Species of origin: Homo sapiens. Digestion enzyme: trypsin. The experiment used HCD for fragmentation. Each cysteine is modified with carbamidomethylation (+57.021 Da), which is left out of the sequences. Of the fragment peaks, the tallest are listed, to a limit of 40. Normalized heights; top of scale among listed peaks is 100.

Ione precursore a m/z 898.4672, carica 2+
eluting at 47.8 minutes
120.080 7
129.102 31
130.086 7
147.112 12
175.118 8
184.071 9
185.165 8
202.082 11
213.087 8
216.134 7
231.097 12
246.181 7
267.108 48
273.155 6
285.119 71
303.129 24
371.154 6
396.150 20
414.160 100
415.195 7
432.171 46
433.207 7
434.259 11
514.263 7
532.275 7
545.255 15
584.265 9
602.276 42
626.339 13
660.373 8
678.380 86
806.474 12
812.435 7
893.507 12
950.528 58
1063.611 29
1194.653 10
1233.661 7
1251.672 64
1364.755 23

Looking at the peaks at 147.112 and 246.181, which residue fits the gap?
A residue mass of 99.068, that of valine (V), matches the observed gap of 99.069.

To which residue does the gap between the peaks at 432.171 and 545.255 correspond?
Gap 113.084: leucine or isoleucine (L/I), residue mass 113.084.

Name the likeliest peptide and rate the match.
[+43.0058]-GTTEIGMIGSKPFSTVK (very high)

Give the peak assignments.
120.08 (imm F); 129.10 (y1-H2O); 130.09 (y1-NH3); 147.11 (y1); 184.07 (b2-H2O); 202.08 (b2); 213.09 (internal TE-H2O); 216.13 (internal SK); 231.10 (internal TE); 246.18 (y2); 273.16 (internal GSK); 285.12 (b3-H2O); 303.13 (b3); 414.16 (b4-H2O); 432.17 (b4); 433.21 (internal PFST); 434.26 (y4); 532.28 (internal PFSTV); 545.26 (b5); 584.27 (b6-H2O); 602.28 (b6); 626.34 (y12^2); 660.37 (y6-H2O); 678.38 (y6); 806.47 (y7); 893.51 (y8); 950.53 (y9); 1063.61 (y10); 1194.65 (y11); 1233.66 (y12-H2O); 1251.67 (y12); 1364.76 (y13)